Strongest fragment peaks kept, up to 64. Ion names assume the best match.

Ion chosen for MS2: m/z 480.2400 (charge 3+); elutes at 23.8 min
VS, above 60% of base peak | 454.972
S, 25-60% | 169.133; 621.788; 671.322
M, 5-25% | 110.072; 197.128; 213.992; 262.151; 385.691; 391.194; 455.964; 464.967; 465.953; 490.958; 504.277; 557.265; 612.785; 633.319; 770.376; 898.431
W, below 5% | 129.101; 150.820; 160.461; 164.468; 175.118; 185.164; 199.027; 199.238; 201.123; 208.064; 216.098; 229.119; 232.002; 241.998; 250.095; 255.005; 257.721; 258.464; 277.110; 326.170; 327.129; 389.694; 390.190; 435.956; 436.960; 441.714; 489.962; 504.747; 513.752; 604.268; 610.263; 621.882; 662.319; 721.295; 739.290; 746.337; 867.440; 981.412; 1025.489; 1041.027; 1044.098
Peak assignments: 175.118 = y1+, 262.151 = y2+, 391.194 = y3+, 504.277 = y4+, 633.319 = y5+, 770.376 = y6+, 385.691 = y6++, 898.431 = y7+, 513.752 = y8++, 557.265 = y9++, 621.788 = y10++, 671.322 = y11++, 197.128 = b2+, 326.170 = b3+, 504.747 = y8-H2O++, 612.785 = y10-H2O++, 662.319 = y11-H2O++, 169.133 = a2+, 201.123 = int VE-CO, 216.098 = int SQ, 229.119 = int VE, 110.072 = immonium H
Peptide call: PVESQQHEIESR - fairly confident
Modified residues: none; Elemental formula: C59H95N19O23; Theoretical neutral mass: 1437.6848 Da; Error: +9.3 ppm; Share of listed intensity explained: 56%; Cleavages seen: 11 of 11; Species: Homo sapiens; Precursor neutral mass: 1437.698 Da

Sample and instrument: Biological source: Homo sapiens. Fragmented using HCD.